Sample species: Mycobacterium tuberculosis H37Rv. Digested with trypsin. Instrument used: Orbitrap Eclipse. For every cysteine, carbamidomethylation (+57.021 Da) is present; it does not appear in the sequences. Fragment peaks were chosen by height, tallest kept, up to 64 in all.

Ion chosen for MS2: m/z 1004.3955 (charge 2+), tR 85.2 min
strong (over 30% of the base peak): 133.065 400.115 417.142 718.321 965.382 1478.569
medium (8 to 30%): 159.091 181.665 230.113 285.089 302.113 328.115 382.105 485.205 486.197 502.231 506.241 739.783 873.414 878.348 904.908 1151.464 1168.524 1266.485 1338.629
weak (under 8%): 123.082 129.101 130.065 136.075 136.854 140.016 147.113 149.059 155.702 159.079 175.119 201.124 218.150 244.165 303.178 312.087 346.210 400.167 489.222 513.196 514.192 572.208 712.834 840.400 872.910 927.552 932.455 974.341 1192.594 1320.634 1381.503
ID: WDDIPDDWSCPDCGAAK, probability 99%
Backbone bonds with an ion: 13 of 16
Protein match: Rubredoxin (rubB, I6YFL7)
Organism: Mycobacterium tuberculosis
Residues the ladder does not order: W1-D2, P11-D12, G14-A15
Ions assigned:
129.101 → y1-H2O
147.113 → y1
159.091 → imm(W)
201.124 → y2-NH3
218.150 → y2
302.113 → b2
328.115 → int. PDD
346.210 → y4
417.142 → b3
489.222 → y5-NH3
506.241 → y5
514.192 → int. PDDW
718.321 → y7
739.783 → y13 2+
878.348 → y8
965.382 → y9
1151.464 → y10
1266.485 → y11
1381.503 → y12
1478.569 → y13